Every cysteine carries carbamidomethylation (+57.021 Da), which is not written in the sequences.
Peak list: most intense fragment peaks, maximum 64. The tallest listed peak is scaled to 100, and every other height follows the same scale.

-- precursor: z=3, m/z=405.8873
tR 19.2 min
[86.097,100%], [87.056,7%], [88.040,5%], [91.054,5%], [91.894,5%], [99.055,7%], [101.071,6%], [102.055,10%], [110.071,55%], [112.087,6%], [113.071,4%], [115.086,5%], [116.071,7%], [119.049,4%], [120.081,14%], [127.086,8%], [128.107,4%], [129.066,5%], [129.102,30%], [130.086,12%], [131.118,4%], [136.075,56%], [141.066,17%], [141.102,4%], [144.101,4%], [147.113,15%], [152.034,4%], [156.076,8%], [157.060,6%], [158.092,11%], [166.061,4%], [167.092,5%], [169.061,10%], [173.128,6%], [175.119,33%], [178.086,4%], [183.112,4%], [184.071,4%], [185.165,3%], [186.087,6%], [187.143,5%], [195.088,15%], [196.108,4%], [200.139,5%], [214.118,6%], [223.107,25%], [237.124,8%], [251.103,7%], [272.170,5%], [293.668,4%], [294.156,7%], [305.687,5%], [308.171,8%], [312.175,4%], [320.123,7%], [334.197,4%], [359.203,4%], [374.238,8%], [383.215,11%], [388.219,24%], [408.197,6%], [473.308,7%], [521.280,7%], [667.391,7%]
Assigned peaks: 86.097 imm(L/I) | 87.056 imm(N) | 110.071 imm(H) | 129.102 y1-H2O+ | 130.086 y1-NH3+ | 136.075 imm(Y) | 147.113 y1+ | 158.092 a2+ | 167.092 int GH-CO | 169.061 b2-NH3+ | 186.087 b2+ | 195.088 int GH | 214.118 int VN | 223.107 int SY-CO | 251.103 int SY | 294.156 int GHV | 305.687 y5++ | 308.171 int LGH | 334.197 y6++ | 374.238 y3+ | 408.197 int GHVN | 473.308 y4+ | 667.391 y6+
Top hit: ANSYLGHVNIK
Estimated confidence: 0.99
Modifications: none
Formula: C54H86N16O16
Bonds covered: 6 of 10
From protein: Complement C3 (C3, A0A6I9IV73)
Protein positions: 79-89
Residues the ladder does not order: A1-N2, S3-L5, N9-I10

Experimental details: The sample was sourced from Vicugna pacos. Sample details: material: follicular fluid; time: preovulatory (7-9 mm follicles). The protease used was trypsin. The mass spectrometer used was Q Exactive, with HCD as the fragmentation method.